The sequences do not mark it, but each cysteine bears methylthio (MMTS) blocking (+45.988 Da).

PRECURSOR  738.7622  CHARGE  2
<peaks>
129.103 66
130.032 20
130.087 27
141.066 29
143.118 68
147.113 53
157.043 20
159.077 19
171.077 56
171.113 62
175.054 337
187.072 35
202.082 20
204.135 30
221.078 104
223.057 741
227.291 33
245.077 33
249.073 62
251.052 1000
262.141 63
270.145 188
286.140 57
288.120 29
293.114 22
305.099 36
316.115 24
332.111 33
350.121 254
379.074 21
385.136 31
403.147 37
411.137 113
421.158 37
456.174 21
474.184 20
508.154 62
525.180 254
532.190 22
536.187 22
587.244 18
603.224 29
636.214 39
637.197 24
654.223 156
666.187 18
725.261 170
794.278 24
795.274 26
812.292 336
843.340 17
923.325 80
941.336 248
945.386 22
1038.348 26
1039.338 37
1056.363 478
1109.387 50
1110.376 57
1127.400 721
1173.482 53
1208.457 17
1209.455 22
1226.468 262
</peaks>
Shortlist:
1. TCVADESAENCDK	near certain
Mods: only the fixed ones
Molecular formula: C54H89N15O25S4
Calculated monoisotopic mass: 1475.5037 Da
Mass error: +4.2 ppm
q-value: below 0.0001
Taxon: Homo sapiens
Observed mass: 1475.510 Da
Annotated peaks:
251.05 b2
223.06 a2
1127.40 y10
1056.36 y9
812.29 y7
1226.47 y11
350.12 b3
525.18 y4
941.34 y8
725.26 y6
654.22 y5
411.14 y3
221.08 int CV-CO
923.33 y8-H2O
143.12 int VA-CO
129.10 y1-H2O
262.14 y2
508.15 y4-NH3
171.11 int VA
249.07 int CV
1110.38 y10-NH3
286.14 int VAD
147.11 y1
1109.39 y10-H2O
636.21 y5-H2O
1039.34 y9-NH3
403.15 b4-H2O
421.16 b4
187.07 int AD
245.08 int DE
332.11 b3-H2O
288.12 int ESA
141.07 int SA-H2O
130.09 y1-NH3
1038.35 y9-H2O
316.12 int ADE
637.20 y5-NH3
794.28 y7-H2O
1209.46 y11-H2O iso1
536.19 b5
379.07 int NCD
159.08 int SA
1208.46 y11-H2O

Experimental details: The biological material was derived from Arabidopsis thaliana. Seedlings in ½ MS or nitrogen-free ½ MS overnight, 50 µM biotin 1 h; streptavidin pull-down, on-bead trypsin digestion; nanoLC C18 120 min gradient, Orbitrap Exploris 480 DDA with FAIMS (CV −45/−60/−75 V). Sample details: strain: Col-0; material: seedlings, 7-day-old; extract: streptavidin pull-down of biotinylated proteins, on-bead trypsin digest. Digestion enzyme: trypsin. The spectra come from Orbitrap Exploris 480, and fragmentation was by HCD.